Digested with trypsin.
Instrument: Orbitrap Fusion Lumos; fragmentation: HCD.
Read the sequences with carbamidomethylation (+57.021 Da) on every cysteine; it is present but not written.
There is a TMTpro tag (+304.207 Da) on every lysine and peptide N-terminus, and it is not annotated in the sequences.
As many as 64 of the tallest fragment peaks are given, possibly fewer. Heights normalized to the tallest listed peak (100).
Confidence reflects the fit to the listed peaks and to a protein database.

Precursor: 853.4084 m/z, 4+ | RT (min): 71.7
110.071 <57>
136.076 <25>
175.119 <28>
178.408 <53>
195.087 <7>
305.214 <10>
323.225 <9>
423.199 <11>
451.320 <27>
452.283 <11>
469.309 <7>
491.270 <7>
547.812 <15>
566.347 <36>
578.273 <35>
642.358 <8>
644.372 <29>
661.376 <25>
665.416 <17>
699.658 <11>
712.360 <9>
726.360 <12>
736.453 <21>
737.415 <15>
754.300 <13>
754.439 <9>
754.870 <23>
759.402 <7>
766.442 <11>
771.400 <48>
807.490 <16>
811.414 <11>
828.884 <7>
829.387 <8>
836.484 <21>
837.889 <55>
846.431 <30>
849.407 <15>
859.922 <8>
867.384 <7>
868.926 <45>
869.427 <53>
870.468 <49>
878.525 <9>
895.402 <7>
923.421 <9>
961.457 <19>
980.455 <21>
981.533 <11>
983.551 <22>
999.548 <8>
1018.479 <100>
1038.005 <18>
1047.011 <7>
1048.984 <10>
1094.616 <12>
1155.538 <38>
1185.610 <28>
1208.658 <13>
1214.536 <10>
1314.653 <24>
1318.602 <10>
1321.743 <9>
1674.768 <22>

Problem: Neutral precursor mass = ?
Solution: (m/z − 1.00728) × 4 = 3409.604 Da.

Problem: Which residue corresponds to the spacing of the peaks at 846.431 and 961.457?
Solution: The two peaks differ by 115.026; this matches aspartate (D), residue mass 115.027.

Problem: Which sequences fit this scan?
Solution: FW(kyn)EVISDEHGIDPTGTYHGDSDLQLDR [fairly confident, 90%]

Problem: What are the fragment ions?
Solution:
m/z 1018.479: y9+
m/z 110.071: imm. H
m/z 837.889: y15++
m/z 869.427: b12++ isotope
m/z 870.468: b4+
m/z 771.400: b3+
m/z 868.926: b12++
m/z 1155.538: y10+
m/z 578.273: y10++
m/z 846.431: y7+
m/z 644.372: y5+
m/z 1185.610: b7+
m/z 175.119: y1+
m/z 136.076: imm. Y
m/z 1314.653: b8+
m/z 754.870: b10++
m/z 983.551: b5+
m/z 1674.768: y15+
m/z 980.455: y18++
m/z 961.457: y8+
m/z 1038.005: b16-H2O++
m/z 726.360: b9++
m/z 699.658: y19+++
m/z 811.414: b11++
m/z 452.283: b1+
m/z 423.199: internal-HGID
m/z 1214.536: y22++
m/z 1048.984: y19++
m/z 1318.602: y11+
m/z 305.214: whole tag
m/z 829.387: y15-H2O++ isotope
m/z 642.358: b2+
m/z 859.922: b12-H2O++
m/z 759.402: y6+
m/z 1047.011: b16++
m/z 195.087: internal-HG
m/z 895.402: y16++
m/z 828.884: y15-H2O++